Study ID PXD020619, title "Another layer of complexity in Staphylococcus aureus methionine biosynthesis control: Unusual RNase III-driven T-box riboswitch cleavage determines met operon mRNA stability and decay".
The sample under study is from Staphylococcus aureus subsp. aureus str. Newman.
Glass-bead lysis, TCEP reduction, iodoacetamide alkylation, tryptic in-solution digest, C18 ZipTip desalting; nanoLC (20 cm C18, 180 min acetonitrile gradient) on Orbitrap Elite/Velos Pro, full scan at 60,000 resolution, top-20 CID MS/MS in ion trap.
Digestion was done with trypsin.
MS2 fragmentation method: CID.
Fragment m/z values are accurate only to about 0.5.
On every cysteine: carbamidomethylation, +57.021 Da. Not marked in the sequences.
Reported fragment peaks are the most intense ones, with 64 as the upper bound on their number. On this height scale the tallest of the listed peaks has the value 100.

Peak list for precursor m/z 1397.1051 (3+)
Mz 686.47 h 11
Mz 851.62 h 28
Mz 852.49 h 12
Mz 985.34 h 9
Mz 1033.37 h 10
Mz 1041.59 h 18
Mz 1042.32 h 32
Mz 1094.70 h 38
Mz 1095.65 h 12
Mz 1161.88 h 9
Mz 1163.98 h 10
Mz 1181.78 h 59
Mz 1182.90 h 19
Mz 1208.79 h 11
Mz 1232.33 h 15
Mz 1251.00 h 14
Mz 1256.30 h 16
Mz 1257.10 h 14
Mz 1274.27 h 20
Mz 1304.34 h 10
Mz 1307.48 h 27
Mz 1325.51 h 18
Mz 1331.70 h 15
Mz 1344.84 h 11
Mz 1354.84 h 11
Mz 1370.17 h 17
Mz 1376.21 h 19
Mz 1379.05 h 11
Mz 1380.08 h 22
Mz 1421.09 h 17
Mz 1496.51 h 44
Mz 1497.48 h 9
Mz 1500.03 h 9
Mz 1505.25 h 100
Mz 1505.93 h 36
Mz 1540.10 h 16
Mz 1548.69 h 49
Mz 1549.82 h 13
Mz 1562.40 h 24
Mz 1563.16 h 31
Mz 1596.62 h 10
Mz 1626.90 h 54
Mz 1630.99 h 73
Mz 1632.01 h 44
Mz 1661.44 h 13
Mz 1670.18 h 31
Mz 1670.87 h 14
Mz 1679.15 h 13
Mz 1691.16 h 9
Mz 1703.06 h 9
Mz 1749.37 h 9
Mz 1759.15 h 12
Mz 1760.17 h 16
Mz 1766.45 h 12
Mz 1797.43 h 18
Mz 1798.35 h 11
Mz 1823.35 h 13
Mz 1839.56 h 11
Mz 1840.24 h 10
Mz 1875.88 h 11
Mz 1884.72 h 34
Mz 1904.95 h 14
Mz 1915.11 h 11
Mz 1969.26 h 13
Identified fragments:
- 851.62: y7
- 1094.70: y9
- 1630.99: y14
- 1759.15: y15
- 1969.26: y17
- 985.34: y17^2
- 1256.30: y22^2
- 1505.25: y27^2
- 1562.40: y28^2
- 1797.43: y33^2
- 1232.33: y34^3
- 1181.78: b12
- 1679.15: b17
- 1548.69: b30^2
- 1670.18: b32^2
- 1042.32: y28^3 or y18^2
- 852.49: y7+i
- 1095.65: y9+i
- 1182.90: b12+i
- 1632.01: y14+i
Interpretation: VVAILTGNGLKDPDTAISLLDNPIKPLPNDKDSIIDYIK [fairly confident]
Mods: none | Molecular formula: C189H314N46O60 | Mass error: +0.0 ppm | Organism: Staphylococcus aureus | Measured neutral mass: 4188.293 Da | Stretches of unproven order: V1-L5, G7-K11, P13-I17, S18-N22, P23-I24, P26-D30, K31-D32, S33-K39